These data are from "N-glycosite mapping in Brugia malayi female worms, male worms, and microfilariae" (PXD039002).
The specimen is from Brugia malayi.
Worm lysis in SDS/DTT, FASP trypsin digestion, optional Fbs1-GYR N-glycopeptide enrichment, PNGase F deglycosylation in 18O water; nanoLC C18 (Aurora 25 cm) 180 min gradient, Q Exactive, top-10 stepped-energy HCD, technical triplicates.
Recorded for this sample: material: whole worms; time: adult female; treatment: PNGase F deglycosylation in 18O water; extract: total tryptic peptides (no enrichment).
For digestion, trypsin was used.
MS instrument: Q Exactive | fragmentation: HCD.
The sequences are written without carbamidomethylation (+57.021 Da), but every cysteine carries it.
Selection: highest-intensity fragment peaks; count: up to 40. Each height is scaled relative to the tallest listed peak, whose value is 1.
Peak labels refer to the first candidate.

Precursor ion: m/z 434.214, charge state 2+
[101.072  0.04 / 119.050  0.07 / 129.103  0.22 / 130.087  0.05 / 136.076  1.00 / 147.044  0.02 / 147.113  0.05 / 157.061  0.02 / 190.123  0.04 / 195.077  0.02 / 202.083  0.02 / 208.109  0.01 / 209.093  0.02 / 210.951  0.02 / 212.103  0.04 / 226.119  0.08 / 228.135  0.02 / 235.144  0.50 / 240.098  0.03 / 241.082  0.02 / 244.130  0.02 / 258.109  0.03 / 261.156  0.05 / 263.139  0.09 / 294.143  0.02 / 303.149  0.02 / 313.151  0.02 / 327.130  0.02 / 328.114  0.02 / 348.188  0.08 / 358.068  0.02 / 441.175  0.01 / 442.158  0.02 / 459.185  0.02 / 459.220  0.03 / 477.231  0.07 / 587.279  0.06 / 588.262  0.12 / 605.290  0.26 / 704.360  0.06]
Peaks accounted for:
- 101.072: imm Q
- 129.103: y1-H2O
- 130.087: y1-NH3
- 136.076: imm Y
- 147.113: y1
- 202.083: int. SN
- 228.135: int. VQ
- 235.144: a2
- 240.098: int. QE-H2O
- 244.130: y2-NH3
- 258.109: int. QE
- 261.156: y2
- 263.139: b2
- 294.143: y5-H2O++
- 303.149: y5++
- 348.188: y3
- 459.185: int. QESN
- 459.220: y4-H2O
- 477.231: y4
- 587.279: y5-H2O
- 588.262: y5-NH3
- 605.290: y5
- 704.360: y6
Proposed peptide: YVQESNK
Posterior probability: 99%
Elemental formula: C37H58N10O14; Calculated mass: 866.4134 Da; Share of listed intensity explained: 86%; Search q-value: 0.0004; Protein match: Bm3738 (Bm1_42885, A0A0H5S9V5); Position in protein: 69-75; Protein's organism: Brugia malayi; Precursor neutral mass: 866.413 Da